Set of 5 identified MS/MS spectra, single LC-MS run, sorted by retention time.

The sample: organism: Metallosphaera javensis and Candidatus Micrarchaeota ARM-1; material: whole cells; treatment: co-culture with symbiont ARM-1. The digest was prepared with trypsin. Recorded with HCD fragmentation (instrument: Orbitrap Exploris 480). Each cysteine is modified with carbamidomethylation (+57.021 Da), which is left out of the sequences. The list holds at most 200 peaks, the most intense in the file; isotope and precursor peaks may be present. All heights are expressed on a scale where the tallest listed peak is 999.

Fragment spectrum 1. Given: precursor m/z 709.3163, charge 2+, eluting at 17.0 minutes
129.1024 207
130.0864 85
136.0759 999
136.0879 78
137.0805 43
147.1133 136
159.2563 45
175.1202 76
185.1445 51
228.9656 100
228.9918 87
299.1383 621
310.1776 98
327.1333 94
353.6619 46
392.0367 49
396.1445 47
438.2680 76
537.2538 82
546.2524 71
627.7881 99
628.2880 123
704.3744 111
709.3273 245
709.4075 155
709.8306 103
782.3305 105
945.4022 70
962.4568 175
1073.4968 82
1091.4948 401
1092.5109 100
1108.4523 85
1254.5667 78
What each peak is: y1+ at 147.1133; y2+ at 310.1776; y3+ at 438.2680; y5+ at 704.3744; y7+ at 962.4568; y8+ at 1091.4948; y8++ at 546.2524; y9+ at 1254.5667; y9++ at 627.7881; b2+ at 327.1333; b8+ at 1108.4523; y1-H2O+ at 129.1024; y1-NH3+ at 130.0864; y8-H2O+ at 1073.4968; y8-H2O++ at 537.2538; a2+ at 299.1383; Y immonium at 136.0759; Y immonium iso1 at 137.0805; y9++ iso1 at 628.2880
Candidate: YYEEEHEKYK
Conf.: 99%
Elemental formula: C65H88N14O22; Precursor mass error: -1.2 ppm; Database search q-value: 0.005; Residues whose order the peaks leave open: H6-E7

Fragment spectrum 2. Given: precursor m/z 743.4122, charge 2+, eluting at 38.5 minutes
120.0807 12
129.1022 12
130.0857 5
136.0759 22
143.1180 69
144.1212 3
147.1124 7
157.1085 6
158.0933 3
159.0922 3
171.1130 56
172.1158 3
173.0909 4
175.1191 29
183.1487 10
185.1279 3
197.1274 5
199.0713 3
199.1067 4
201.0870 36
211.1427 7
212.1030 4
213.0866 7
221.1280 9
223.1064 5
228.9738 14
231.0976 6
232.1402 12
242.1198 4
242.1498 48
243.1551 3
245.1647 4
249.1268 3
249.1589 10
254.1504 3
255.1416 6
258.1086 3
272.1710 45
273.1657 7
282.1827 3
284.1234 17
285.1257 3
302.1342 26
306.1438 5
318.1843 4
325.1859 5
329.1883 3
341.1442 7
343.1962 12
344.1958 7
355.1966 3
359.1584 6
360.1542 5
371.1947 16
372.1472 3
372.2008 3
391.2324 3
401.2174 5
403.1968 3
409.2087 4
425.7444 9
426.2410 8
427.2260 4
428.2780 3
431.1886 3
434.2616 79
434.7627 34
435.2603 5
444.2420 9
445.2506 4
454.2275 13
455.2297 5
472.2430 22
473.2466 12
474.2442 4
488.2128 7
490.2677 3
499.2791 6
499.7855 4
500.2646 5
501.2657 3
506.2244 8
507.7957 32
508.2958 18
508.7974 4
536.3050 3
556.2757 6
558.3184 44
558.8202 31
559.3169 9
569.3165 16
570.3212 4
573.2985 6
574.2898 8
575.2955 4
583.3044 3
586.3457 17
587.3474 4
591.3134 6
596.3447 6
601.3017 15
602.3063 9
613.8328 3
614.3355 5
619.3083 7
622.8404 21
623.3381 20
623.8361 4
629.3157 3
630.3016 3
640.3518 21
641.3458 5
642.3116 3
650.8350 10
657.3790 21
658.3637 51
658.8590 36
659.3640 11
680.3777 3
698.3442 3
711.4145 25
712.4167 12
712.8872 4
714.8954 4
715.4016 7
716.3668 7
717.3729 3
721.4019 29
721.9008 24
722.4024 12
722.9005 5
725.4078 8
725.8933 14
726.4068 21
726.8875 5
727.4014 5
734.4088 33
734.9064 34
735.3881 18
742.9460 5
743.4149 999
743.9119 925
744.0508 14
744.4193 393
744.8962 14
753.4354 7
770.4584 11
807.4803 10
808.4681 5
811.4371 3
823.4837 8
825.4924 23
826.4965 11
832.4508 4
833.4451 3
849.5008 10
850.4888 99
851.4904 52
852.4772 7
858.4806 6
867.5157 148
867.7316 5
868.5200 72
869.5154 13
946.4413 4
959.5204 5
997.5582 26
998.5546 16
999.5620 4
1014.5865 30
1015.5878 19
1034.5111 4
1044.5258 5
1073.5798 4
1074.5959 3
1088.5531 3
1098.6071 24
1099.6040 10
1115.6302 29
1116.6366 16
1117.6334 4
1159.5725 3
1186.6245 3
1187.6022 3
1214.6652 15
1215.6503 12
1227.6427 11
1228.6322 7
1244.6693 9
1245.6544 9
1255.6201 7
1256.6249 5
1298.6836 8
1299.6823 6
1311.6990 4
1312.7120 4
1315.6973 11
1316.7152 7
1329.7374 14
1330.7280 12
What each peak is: y1+ at 175.1191; y2+ at 272.1710; y3+ at 428.2780; y5+ at 586.3457; y6+ at 657.3790; y7+ at 770.4584; y8+ at 867.5157; y8++ at 434.2616; y9+ at 1014.5865; y9++ at 507.7957; y10+ at 1115.6302; y10++ at 558.3184; y11+ at 1244.6693; y11++ at 622.8404; y12+ at 1315.6973; y12++ at 658.3637; y13++ at 714.8954; b2+ at 171.1130; b3+ at 242.1498; b4+ at 371.1947; b5+ at 472.2430; b6+ at 619.3083; b7+ at 716.3668; b12+ at 1214.6652; b13+ at 1311.6990; y1-H2O+ at 157.1085; y1-NH3+ at 158.0933; y2-NH3+ at 255.1416; y5-NH3+ at 569.3165; y6-NH3+ at 640.3518; y7-NH3+ at 753.4354; y8-H2O+ at 849.5008; y8-NH3+ at 850.4888; y8-NH3++ at 425.7444; y9-NH3+ at 997.5582; y9-NH3++ at 499.2791; y10-NH3+ at 1098.6071; y11-NH3+ at 1227.6427; y11-H2O++ at 613.8328; y11-NH3++ at 614.3355; y12-NH3+ at 1298.6836; b5-H2O+ at 454.2275; b6-H2O+ at 601.3017; b7-H2O+ at 698.3442; b8-H2O+ at 811.4371; a2+ at 143.1180; a4+ at 343.1962; a5+ at 444.2420; a6+ at 591.3134; parent-H2O++ at 734.4088; parent-NH3++ at 734.9064; parent++ at 743.4149; AE-CO internal at 173.0909; PI-CO internal at 183.1487; IA internal at 185.1279; AE internal at 201.0870; PI internal at 211.1427; ET-H2O internal at 213.0866; ET internal at 231.0976; PIA internal at 282.1827; AET-H2O internal at 284.1234; AET internal at 302.1342; F immonium at 120.0807; a2+ iso1 at 144.1212; b2+ iso1 at 172.1158; b3+ iso1 at 243.1551; AET-H2O internal iso1 at 285.1257; b4+ iso1 at 372.2008; y8++ iso1 at 434.7627; y8++ iso2 at 435.2603; b5-H2O+ iso1 at 455.2297; b5+ iso1 at 473.2466; y9-NH3++ iso1 at 499.7855; y9++ iso1 at 508.2958; y9++ iso2 at 508.7974; y10++ iso1 at 558.8202; y10++ iso2 at 559.3169; y5-NH3+ iso1 at 570.3212; y5+ iso1 at 587.3474; b6-H2O+ iso1 at 602.3063; y11++ iso1 at 623.3381; y11++ iso2 at 623.8361; y13++ iso1 at 715.4016; b7+ iso1 at 717.3729; parent++ iso1 at 743.9119; parent++ iso2 at 744.4193; y8-NH3+ iso1 at 851.4904; y8+ iso1 at 868.5200; y8+ iso2 at 869.5154; y9-NH3+ iso1 at 998.5546; y9-NH3+ iso2 at 999.5620; y9+ iso1 at 1015.5878; y10-NH3+ iso1 at 1099.6040; y10+ iso1 at 1116.6366; y10+ iso2 at 1117.6334; y12-NH3+ iso1 at 1299.6823; b13+ iso1 at 1312.7120
Candidate: GIAETFPIAGTRPR
Conf.: 99%
Elemental formula: C66H108N20O19; Precursor mass error: -0.1 ppm; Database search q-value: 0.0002; Residues whose order the peaks leave open: G10-T11

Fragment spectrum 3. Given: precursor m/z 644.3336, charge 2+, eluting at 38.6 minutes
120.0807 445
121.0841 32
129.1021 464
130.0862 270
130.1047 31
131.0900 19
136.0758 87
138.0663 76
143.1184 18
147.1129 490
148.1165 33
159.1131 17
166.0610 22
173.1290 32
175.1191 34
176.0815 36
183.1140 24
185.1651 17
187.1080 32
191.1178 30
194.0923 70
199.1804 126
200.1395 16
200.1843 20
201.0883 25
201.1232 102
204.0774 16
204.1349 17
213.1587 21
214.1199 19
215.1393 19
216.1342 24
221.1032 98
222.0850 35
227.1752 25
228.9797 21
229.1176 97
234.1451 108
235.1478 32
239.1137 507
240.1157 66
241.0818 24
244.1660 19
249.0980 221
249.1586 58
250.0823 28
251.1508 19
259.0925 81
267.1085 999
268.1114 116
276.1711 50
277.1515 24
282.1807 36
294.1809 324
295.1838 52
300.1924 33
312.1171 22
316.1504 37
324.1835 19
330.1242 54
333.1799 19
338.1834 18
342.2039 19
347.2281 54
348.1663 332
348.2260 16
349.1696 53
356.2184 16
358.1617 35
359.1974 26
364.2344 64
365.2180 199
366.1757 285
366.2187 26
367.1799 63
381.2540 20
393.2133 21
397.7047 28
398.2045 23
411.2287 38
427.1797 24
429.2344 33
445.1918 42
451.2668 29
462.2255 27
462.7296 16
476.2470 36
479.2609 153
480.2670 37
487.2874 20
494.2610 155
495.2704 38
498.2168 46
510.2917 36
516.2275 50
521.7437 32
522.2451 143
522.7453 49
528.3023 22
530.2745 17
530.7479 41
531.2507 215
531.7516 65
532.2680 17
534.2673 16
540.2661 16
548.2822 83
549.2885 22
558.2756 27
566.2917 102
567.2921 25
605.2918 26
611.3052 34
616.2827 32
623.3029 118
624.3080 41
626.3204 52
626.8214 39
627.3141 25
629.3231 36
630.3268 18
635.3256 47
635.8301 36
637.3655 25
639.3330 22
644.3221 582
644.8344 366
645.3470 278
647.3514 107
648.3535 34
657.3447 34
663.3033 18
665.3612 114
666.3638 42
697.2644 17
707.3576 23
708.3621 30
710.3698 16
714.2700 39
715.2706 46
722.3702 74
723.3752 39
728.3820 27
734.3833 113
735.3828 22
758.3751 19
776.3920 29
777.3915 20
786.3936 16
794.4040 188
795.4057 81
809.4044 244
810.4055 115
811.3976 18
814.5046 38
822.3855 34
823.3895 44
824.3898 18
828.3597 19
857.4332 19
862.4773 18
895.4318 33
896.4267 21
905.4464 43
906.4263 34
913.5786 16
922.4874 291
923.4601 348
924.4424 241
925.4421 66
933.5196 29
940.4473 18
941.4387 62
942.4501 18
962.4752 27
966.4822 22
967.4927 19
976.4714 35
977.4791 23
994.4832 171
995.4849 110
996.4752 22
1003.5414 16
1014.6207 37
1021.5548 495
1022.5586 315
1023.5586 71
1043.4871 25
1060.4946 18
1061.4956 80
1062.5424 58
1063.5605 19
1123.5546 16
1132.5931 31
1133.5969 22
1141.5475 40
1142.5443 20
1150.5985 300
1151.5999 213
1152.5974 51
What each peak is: y1+ at 147.1129; y2+ at 294.1809; y3+ at 365.2180; y4+ at 494.2610; y5+ at 623.3029; y6+ at 722.3702; y7+ at 809.4044; y8+ at 922.4874; y9+ at 1021.5548; y10+ at 1150.5985; b2+ at 267.1085; b3+ at 366.1757; b4+ at 479.2609; b5+ at 566.2917; b6+ at 665.3612; b7+ at 794.4040; b7++ at 397.7047; b8++ at 462.2255; b9+ at 994.4832; b10+ at 1141.5475; y1-H2O+ at 129.1021; y1-NH3+ at 130.0862; y2-H2O+ at 276.1711; y2-NH3+ at 277.1515; y4-H2O+ at 476.2470; y5-H2O+ at 605.2918; y9-H2O+ at 1003.5414; y10-H2O+ at 1132.5931; b2-H2O+ at 249.0980; b3-H2O+ at 348.1663; b5-H2O+ at 548.2822; b6-H2O+ at 647.3514; b7-H2O+ at 776.3920; b9-H2O+ at 976.4714; a2+ at 239.1137; a3+ at 338.1834; a4+ at 451.2668; a6+ at 637.3655; a9+ at 966.4822; parent-H2O++ at 635.3256; SV-CO internal at 159.1131; LS-CO internal at 173.1290; LS-H2O internal at 183.1140; VL-CO internal at 185.1651; SV internal at 187.1080; EA internal at 201.0883; LS internal at 201.1232; VL internal at 213.1587; EV internal at 229.1176; EE-H2O internal at 241.0818; EE internal at 259.0925; VLS-H2O internal at 282.1807; VLS internal at 300.1924; SVE internal at 316.1504; EVL internal at 342.2039; VEE internal at 358.1617; EVLS internal at 429.2344; SVEE internal at 445.1918; F immonium at 120.0807; F immonium iso1 at 121.0841; y1-H2O+ iso1 at 130.1047; y1-NH3+ iso1 at 131.0900; y1+ iso1 at 148.1165; a2+ iso1 at 240.1157; b2+ iso1 at 268.1114; y2+ iso1 at 295.1838; b3-H2O+ iso1 at 349.1696; y3+ iso1 at 366.2187; b3+ iso1 at 367.1799; b7++ iso1 at 398.2045; b8++ iso1 at 462.7296; b4+ iso1 at 480.2670; b5-H2O+ iso1 at 549.2885; b5+ iso1 at 567.2921; y5+ iso1 at 624.3080; parent-H2O++ iso1 at 635.8301; b6-H2O+ iso1 at 648.3535; b6+ iso1 at 666.3638; y6+ iso1 at 723.3752; b7-H2O+ iso1 at 777.3915; b7+ iso1 at 795.4057; y7+ iso1 at 810.4055; a9+ iso1 at 967.4927; b9-H2O+ iso1 at 977.4791; b9+ iso1 at 995.4849; y9+ iso1 at 1022.5586; y9+ iso2 at 1023.5586; y10-H2O+ iso1 at 1133.5969; b10+ iso1 at 1142.5443; y10+ iso1 at 1151.5999; y10+ iso2 at 1152.5974
Candidate: HEVLSVEEAFK
Conf.: 99%
Elemental formula: C58H90N14O19; Precursor mass error: +1.5 ppm; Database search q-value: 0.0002; Residues whose order the peaks leave open: none

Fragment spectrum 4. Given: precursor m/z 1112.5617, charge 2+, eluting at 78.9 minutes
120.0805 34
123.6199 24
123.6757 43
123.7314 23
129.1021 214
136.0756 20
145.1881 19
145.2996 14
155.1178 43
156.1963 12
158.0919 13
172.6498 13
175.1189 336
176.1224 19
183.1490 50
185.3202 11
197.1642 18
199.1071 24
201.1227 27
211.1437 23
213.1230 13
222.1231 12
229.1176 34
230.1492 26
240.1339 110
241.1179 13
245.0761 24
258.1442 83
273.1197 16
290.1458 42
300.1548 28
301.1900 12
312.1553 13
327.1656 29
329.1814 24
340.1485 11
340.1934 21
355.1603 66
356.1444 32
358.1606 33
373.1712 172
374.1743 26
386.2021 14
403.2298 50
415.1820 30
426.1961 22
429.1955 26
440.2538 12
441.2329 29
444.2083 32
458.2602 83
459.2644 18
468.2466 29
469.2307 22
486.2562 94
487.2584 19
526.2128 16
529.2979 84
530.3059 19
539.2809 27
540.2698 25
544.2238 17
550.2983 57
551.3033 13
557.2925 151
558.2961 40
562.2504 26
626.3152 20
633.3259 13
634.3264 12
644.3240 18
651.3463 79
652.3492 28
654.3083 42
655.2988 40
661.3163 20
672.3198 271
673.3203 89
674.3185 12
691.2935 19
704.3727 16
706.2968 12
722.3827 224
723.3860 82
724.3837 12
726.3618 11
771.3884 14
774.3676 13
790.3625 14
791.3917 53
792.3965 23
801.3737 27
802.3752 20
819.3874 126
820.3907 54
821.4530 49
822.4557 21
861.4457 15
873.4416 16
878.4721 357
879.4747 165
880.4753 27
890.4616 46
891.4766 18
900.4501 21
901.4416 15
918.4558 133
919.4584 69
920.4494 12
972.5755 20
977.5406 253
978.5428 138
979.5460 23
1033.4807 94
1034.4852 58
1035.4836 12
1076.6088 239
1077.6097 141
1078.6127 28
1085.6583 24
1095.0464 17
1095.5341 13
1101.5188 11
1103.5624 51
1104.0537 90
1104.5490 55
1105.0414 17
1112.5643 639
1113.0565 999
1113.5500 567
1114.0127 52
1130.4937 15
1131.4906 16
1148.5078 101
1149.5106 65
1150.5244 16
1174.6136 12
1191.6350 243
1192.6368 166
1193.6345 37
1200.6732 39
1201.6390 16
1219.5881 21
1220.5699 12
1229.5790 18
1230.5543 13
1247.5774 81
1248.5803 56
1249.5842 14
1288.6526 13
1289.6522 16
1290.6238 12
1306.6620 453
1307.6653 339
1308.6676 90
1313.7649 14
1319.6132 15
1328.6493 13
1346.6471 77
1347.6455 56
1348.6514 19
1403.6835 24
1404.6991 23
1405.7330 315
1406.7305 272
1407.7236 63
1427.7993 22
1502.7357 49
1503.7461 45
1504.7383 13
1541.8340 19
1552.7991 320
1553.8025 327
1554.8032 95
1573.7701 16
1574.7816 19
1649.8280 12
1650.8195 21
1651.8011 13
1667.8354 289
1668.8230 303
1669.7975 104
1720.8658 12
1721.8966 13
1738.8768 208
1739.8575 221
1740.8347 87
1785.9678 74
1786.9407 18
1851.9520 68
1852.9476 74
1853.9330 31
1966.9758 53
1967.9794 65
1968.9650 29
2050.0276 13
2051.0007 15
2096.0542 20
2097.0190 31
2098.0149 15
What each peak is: y1+ at 175.1189; y2+ at 290.1458; y3+ at 403.2298; y4+ at 550.2983; y5+ at 651.3463; y6+ at 722.3827; y7+ at 821.4530; y8+ at 878.4721; y9+ at 977.5406; y10+ at 1076.6088; y11+ at 1191.6350; y12+ at 1306.6620; y13+ at 1405.7330; y14+ at 1552.7991; y15+ at 1667.8354; y16+ at 1738.8768; y17+ at 1851.9520; y18+ at 1966.9758; b2+ at 258.1442; b3+ at 373.1712; b4+ at 486.2562; b5+ at 557.2925; b6+ at 672.3198; b7+ at 819.3874; b8+ at 918.4558; b9+ at 1033.4807; b10+ at 1148.5078; b11+ at 1247.5774; b12+ at 1346.6471; b14+ at 1502.7357; b15+ at 1573.7701; y1-NH3+ at 158.0919; y2-NH3+ at 273.1197; y3-NH3+ at 386.2021; y6-H2O+ at 704.3727; y8-NH3+ at 861.4457; y11-NH3+ at 1174.6136; y12-H2O+ at 1288.6526; y15-H2O+ at 1649.8280; y16-H2O+ at 1720.8658; b2-H2O+ at 240.1339; b2-NH3+ at 241.1179; b3-H2O+ at 355.1603; b3-NH3+ at 356.1444; b4-H2O+ at 468.2466; b4-NH3+ at 469.2307; b5-H2O+ at 539.2809; b5-NH3+ at 540.2698; b6-H2O+ at 654.3083; b6-NH3+ at 655.2988; b7-H2O+ at 801.3737; b8-H2O+ at 900.4501; b10-H2O+ at 1130.4937; b10-NH3+ at 1131.4906; b11-H2O+ at 1229.5790; b11-NH3+ at 1230.5543; a2+ at 230.1492; a4+ at 458.2602; a5+ at 529.2979; a6+ at 644.3240; a7+ at 791.3917; a8+ at 890.4616; a11+ at 1219.5881; parent-H2O++ at 1103.5624; parent-NH3++ at 1104.0537; parent++ at 1112.5643; DL-CO internal at 201.1227; DL internal at 229.1176; ED internal at 245.0761; DLA internal at 300.1548; GVAT internal at 329.1814; EDL-H2O internal at 340.1485; EDL internal at 358.1606; DLAD internal at 415.1820; EDLA internal at 429.1955; F immonium at 120.0805; y1+ iso1 at 176.1224; b3+ iso1 at 374.1743; a4+ iso1 at 459.2644; b4+ iso1 at 487.2584; a5+ iso1 at 530.3059; y4+ iso1 at 551.3033; b5+ iso1 at 558.2961; y5+ iso1 at 652.3492; b6+ iso1 at 673.3203; b6+ iso2 at 674.3185; y6+ iso1 at 723.3860; y6+ iso2 at 724.3837; a7+ iso1 at 792.3965; b7-H2O+ iso1 at 802.3752; b7+ iso1 at 820.3907; y7+ iso1 at 822.4557; y8+ iso1 at 879.4747; y8+ iso2 at 880.4753; b8+ iso1 at 919.4584; y9+ iso1 at 978.5428; y9+ iso2 at 979.5460; b9+ iso1 at 1034.4852; b9+ iso2 at 1035.4836; y10+ iso1 at 1077.6097; y10+ iso2 at 1078.6127; parent-NH3++ iso1 at 1104.5490; parent-NH3++ iso2 at 1105.0414; parent++ iso1 at 1113.0565; parent++ iso2 at 1113.5500; b10+ iso1 at 1149.5106; y11+ iso1 at 1192.6368; y11+ iso2 at 1193.6345; b11+ iso1 at 1248.5803; b11+ iso2 at 1249.5842; y12-H2O+ iso1 at 1289.6522; y12+ iso1 at 1307.6653; y12+ iso2 at 1308.6676; b12+ iso1 at 1347.6455; b12+ iso2 at 1348.6514; y13+ iso1 at 1406.7305; y13+ iso2 at 1407.7236; b14+ iso1 at 1503.7461; b14+ iso2 at 1504.7383; y14+ iso1 at 1553.8025; y14+ iso2 at 1554.8032; b15+ iso1 at 1574.7816; y15-H2O+ iso1 at 1650.8195; y17+ iso1 at 1852.9476; y18+ iso1 at 1967.9794
Candidate: KEDLADFVDDVVGVATFLDR
Conf.: 99%
Elemental formula: C99H154N24O34; Precursor mass error: +1.3 ppm; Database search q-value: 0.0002; Residues whose order the peaks leave open: K1-E2

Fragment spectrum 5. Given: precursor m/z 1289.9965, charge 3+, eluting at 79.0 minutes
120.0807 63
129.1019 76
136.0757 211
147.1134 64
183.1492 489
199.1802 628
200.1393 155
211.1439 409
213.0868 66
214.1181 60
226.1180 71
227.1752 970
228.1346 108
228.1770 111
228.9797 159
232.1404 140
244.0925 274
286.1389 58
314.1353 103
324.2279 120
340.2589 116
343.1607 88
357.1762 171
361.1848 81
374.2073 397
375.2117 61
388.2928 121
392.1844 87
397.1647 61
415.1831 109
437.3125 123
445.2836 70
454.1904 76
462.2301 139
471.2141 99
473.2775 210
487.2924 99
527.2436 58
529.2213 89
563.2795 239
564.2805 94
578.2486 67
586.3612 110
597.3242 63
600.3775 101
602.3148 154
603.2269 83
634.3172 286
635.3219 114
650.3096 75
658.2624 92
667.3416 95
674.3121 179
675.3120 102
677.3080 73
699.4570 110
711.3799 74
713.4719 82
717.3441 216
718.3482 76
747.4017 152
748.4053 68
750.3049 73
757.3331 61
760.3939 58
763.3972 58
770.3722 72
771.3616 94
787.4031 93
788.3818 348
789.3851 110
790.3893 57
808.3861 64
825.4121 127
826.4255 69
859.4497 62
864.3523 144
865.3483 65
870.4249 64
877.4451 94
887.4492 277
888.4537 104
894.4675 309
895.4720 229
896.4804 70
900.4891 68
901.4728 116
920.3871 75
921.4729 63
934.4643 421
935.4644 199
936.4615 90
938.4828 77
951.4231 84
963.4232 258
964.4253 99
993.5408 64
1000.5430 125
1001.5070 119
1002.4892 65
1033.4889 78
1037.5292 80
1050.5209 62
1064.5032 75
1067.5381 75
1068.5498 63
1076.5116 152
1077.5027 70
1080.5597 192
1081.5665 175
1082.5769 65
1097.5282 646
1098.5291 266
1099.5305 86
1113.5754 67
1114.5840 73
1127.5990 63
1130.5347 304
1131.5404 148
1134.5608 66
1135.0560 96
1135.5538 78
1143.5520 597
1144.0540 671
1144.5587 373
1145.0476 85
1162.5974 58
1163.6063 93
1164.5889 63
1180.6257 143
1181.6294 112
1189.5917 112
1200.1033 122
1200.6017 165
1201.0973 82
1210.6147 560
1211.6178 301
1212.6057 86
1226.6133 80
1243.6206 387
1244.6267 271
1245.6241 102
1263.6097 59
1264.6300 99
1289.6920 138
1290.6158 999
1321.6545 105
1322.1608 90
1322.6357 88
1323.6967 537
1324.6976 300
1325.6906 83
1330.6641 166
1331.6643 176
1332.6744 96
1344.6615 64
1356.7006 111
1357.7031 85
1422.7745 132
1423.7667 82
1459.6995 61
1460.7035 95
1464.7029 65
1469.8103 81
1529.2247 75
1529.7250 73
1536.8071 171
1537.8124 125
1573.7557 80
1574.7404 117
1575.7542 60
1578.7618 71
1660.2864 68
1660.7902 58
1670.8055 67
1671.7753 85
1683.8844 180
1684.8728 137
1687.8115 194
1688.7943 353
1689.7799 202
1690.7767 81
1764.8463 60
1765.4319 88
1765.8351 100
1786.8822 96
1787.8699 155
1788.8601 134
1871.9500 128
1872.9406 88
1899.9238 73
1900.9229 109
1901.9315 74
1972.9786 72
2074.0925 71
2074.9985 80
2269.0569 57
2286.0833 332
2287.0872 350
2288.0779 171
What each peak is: y1+ at 147.1134; y3+ at 388.2928; y6+ at 763.3972; y7+ at 877.4451; y8+ at 934.4643; y9+ at 1097.5282; y10+ at 1210.6147; y11+ at 1323.6967; y12+ at 1422.7745; y13+ at 1536.8071; y14+ at 1683.8844; y16+ at 1871.9500; y17+ at 1972.9786; y18++ at 1037.5292; y20+ at 2286.0833; y20++ at 1143.5520; y21++ at 1200.1033; y22++ at 1264.6300; y23++ at 1321.6545; y31++ at 1764.8463; b2+ at 227.1752; b3+ at 340.2589; b4+ at 437.3125; b6+ at 713.4719; b13+ at 1469.8103; y1-H2O+ at 129.1019; y7-H2O+ at 859.4497; y13-NH3++ at 760.3939; y20-NH3+ at 2269.0569; y20-H2O++ at 1134.5608; a2+ at 199.1802; DAV internal at 286.1389; PDT internal at 314.1353; LLP internal at 324.2279; VNE internal at 343.1607; NEI internal at 357.1762; FNV internal at 361.1848; PIY internal at 374.2073; YVE internal at 392.1844; VEDA internal at 415.1831; PIYV internal at 473.2775; LPIY internal at 487.2924; PIYVE internal at 602.3148; PIYVED internal at 717.3441; F immonium at 120.0807; Y immonium at 136.0757; b2+ iso1 at 228.1770; PIY internal iso1 at 375.2117; PIYVED internal iso1 at 718.3482; y8+ iso1 at 935.4644; y8+ iso2 at 936.4615; y9+ iso1 at 1098.5291; y9+ iso2 at 1099.5305; y20-H2O++ iso1 at 1135.0560; y20-H2O++ iso2 at 1135.5538; y20++ iso1 at 1144.0540; y20++ iso2 at 1144.5587; y21++ iso1 at 1200.6017; y21++ iso2 at 1201.0973; y10+ iso1 at 1211.6178; y23++ iso1 at 1322.1608; y11+ iso1 at 1324.6976; y11+ iso2 at 1325.6906; y12+ iso1 at 1423.7667; y13+ iso1 at 1537.8124; y16+ iso1 at 1872.9406; y20+ iso1 at 2287.0872; y20+ iso2 at 2288.0779
Candidate: LLLPIYVEDAVNEIPDTTGMFNVIIYGNEMDKLK
Conf.: 99%
Elemental formula: C176H279N39O54S2; Precursor mass error: -1.3 ppm; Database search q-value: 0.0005; Residues whose order the peaks leave open: I5-Y6, V7-V11, P15-D16, G19-M20, E29-D31, K32-L33